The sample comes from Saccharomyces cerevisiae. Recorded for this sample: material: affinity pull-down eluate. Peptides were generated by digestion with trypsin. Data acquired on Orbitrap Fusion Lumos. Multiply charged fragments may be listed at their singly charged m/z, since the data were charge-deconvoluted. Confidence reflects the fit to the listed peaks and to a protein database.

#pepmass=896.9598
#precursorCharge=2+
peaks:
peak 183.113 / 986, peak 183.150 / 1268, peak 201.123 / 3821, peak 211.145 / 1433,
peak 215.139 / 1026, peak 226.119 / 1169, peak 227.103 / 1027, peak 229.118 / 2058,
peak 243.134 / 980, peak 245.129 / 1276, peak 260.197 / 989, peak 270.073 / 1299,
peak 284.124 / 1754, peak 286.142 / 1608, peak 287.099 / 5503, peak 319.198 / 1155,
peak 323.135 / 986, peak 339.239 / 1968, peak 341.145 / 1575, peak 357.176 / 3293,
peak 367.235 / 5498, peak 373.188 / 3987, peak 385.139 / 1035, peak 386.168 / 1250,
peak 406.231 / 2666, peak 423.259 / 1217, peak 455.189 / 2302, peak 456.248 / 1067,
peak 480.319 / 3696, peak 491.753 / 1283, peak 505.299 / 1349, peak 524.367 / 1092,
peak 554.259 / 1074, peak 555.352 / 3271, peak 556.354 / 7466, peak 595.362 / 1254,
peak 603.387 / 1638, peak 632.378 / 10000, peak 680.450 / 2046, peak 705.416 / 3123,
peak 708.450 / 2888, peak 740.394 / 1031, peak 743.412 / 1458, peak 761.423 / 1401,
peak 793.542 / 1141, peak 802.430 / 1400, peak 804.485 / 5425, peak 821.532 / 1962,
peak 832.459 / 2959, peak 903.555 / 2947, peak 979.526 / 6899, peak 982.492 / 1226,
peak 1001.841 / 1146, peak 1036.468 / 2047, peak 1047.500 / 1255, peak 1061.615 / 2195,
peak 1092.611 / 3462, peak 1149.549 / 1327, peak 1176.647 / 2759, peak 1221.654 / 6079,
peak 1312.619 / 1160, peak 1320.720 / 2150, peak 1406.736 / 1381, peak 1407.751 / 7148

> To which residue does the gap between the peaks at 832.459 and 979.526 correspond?
It works out to 147.067, which fits phenylalanine (F) (residue mass 147.068).

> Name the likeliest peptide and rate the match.
NGDVSVEIFAEPFQLK
ID confidence: 99%
Could also be: none

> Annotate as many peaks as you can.
260.197 [y2] | 270.073 [b3-NH3] | 287.099 [b3] | 373.188 [internal PFQ] | 386.168 [b4] | 455.189 [b5-H2O] | 554.259 [b6-H2O] | 632.378 [y5] | 743.412 [y6-H2O] | 761.423 [y6] | 802.430 [y14-H2O 2+] | 832.459 [y7] | 979.526 [y8] | 1092.611 [y9] | 1221.654 [y10] | 1320.720 [y11] | 1407.751 [y12]